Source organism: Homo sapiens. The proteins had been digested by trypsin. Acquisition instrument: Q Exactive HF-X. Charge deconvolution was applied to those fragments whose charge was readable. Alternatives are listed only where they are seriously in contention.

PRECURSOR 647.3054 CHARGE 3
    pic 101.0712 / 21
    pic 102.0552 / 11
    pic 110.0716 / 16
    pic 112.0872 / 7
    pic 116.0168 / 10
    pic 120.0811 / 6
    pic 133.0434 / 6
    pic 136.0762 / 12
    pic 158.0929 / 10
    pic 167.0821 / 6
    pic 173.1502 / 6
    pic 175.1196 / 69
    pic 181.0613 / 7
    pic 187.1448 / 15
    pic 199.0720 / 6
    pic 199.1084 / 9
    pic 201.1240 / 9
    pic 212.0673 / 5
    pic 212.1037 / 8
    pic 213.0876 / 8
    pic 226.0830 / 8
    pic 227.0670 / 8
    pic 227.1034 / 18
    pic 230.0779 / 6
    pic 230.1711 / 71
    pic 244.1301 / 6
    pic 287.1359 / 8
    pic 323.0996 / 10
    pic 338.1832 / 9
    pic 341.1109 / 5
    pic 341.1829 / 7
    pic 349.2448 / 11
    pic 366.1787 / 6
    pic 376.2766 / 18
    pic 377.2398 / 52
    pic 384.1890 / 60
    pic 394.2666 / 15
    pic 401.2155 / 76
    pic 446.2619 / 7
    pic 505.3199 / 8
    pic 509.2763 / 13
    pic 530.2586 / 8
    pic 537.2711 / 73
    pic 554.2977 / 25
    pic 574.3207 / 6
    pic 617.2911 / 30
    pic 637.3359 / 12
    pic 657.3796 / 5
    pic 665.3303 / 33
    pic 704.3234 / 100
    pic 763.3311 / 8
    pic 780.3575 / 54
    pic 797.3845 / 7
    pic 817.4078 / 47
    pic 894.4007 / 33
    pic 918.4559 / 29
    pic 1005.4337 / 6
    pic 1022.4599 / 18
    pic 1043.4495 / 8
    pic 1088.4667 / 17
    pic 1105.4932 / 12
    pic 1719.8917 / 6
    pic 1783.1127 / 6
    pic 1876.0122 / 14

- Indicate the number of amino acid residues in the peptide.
  The peptide has 14 residues.

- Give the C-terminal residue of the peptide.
  Arginine (R)

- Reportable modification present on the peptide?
  Yes, report a TMT 6/10/11-plex tag on the N-terminus and carbamidomethylation on C2.

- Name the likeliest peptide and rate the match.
  * [+229.1629]-FC[+57.0215]QDNQTISSEPER (prob. 0.99)

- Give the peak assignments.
  704.3234 [y(6)] | 401.2155 [y(3)] | 537.2711 [b(2)] | 230.1711 [tag ion] | 175.1196 [y(1)] | 384.1890 [y(3)-NH3] | 780.3575 [b(4)] | 377.2398 [b(1)] | 817.4078 [y(7)] | 894.4007 [b(5)] | 665.3303 [b(3)] | 617.2911 [y(5)] | 918.4559 [y(8)] | 101.0712 [immonium Q] | 227.1034 [EP internal] | 1022.4599 [b(6)] | 509.2763 [a(2)] | 1105.4932 [b(7)-H2O] | 637.3359 [a(3)] | 349.2448 [a(1)] | 102.0552 [immonium E] | 158.0929 [y(1)-NH3] | 201.1240 [IS internal] | 199.1084 [EP-CO internal] | 530.2586 [y(4)] | 287.1359 [y(2)-NH3] | 763.3311 [b(4)-NH3] | 112.0872 [immonium R-NH3] | 120.0811 [immonium F] | 230.0779 [DN internal] | 1005.4337 [b(6)-NH3] | 133.0434 [immonium C(cam)]

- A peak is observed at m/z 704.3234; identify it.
  m/z 704.3234, ion y(6), the last 6 residues (SSEPER), charge 1+.